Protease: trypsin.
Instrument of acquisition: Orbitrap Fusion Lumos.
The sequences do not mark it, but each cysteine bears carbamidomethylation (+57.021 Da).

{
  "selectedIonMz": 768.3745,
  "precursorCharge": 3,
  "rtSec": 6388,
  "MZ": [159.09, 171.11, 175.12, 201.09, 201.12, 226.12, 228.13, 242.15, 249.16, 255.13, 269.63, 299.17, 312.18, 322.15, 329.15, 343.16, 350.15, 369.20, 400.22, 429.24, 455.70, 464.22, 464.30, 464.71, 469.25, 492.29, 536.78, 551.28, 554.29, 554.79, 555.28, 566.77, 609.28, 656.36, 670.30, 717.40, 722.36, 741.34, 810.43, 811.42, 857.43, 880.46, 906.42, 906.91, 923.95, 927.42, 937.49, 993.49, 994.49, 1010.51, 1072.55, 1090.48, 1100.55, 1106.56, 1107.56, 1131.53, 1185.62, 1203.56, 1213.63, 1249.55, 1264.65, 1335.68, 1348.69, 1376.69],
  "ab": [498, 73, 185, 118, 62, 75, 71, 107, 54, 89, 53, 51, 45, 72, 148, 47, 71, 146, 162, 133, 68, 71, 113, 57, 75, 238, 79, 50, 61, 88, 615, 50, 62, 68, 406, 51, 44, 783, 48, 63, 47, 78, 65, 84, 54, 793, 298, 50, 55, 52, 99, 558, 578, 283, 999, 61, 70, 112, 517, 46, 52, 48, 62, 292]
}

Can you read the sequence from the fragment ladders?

The precursor sits at m/z 768.3745 with charge 3+, so the neutral mass is 2302.102 Da.

Beginning at water plus a proton (19.018), read the y ions from the C-terminus:
y1 175.12: +156.10 = R
y2 312.18: +137.06 = H
y3 369.20: +57.02 = G
y4 555.28: +186.08 = W
y5 670.30: +115.02 = D
y6 741.34: +71.04 = A
y7 927.42: +186.08 = W
y8 1090.48: +163.06 = Y
y9 1203.56: +113.08 = L/I
Step from the final y ion to the whole peptide (MH+): 1099.55 = residues left unassigned

b series, reading in from the N-terminus, initial value a proton (1.007):
b2 171.11: +170.10 = perhaps A + V, or G + L/I (order unknown)
b3 242.15: +71.04 = A
b5 492.29: +250.14 = perhaps H + L/I (order unknown)
b7 717.40: +225.11 = perhaps P + Q (order unknown)
b8 880.46: +163.06 = Y
b9 937.49: +57.03 = G
b10 1100.55: +163.06 = Y
b11 1213.63: +113.08 = L/I
b12 1376.69: +163.06 = Y

Combined: [170.10 Da]A[250.14 Da][225.11 Da]YGYLYWADWGHR. These steps give only the mass of each gap. Read L as L or I.

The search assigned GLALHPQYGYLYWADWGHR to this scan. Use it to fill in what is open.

GL accounts for the 170.10 gap (calc. 170.106).
LH accounts for the 250.14 gap (calc. 250.143).
PQ accounts for the 225.11 gap (calc. 225.111).
Its calculated mass is 2302.107 Da, and the precursor gives 2302.102.

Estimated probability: 99%
Ion assignments:
| m/z | ion |
|---|---|
| 159.09 | immonium W |
| 171.11 | b_2 |
| 175.12 | y_1 |
| 226.12 | PQ internal |
| 242.15 | b_3 |
| 269.63 | y_4-17(2+) |
| 312.18 | y_2 |
| 322.15 | YW-28 internal |
| 350.15 | YW internal |
| 369.20 | y_3 |
| 455.70 | y_7-17(2+) |
| 464.22 | y_7(2+) |
| 464.30 | a_5 |
| 469.25 | b_9(2+) |
| 492.29 | b_5 |
| 555.28 | y_4 |
| 670.30 | y_5 |
| 717.40 | b_7 |
| 741.34 | y_6 |
| 880.46 | b_8 |
| 906.42 | y_14(2+) |
| 927.42 | y_7 |
| 937.49 | b_9 |
| 1072.55 | a_10 |
| 1090.48 | y_8 |
| 1100.55 | b_10 |
| 1203.56 | y_9 |
| 1213.63 | b_11 |
| 1376.69 | b_12 |